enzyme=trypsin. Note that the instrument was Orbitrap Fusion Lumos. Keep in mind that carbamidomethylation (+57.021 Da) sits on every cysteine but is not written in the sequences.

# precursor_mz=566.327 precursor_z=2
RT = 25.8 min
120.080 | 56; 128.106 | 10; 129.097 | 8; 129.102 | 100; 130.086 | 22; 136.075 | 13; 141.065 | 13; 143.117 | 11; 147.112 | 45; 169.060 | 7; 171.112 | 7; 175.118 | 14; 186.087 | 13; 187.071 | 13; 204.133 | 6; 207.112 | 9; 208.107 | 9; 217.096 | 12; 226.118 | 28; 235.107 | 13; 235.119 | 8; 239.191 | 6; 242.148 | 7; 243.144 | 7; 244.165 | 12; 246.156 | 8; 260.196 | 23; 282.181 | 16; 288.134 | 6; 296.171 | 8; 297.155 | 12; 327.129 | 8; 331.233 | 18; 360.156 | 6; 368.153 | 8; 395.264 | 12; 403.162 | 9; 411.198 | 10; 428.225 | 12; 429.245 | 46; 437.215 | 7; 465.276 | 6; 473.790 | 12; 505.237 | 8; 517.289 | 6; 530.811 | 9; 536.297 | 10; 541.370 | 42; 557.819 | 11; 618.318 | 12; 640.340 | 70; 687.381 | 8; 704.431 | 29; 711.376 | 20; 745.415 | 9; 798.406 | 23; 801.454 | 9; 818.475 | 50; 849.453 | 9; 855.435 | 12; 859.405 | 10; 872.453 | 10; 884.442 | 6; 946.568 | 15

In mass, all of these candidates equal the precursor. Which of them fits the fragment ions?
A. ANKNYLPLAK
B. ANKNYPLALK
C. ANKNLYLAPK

Candidate B.

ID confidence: secure, 99%
Ion assignments:
129.102 y1-H2O
818.475 y7
147.112 y1
541.370 y5
704.431 y6
260.196 y2
130.086 y1-NH3
331.233 y3
282.181 int PLA
946.568 y8
136.075 immonium Y
186.087 b2
855.435 b8-NH3
297.155 b3-NH3
428.225 b4
395.264 int PLAL
473.790 y8 2+
557.819 precursor-NH3 2+
872.453 b8
411.198 b4-NH3
801.454 y7-NH3
530.811 y9 2+
296.171 b3-H2O
169.060 b2-NH3
465.276 y8-NH3 2+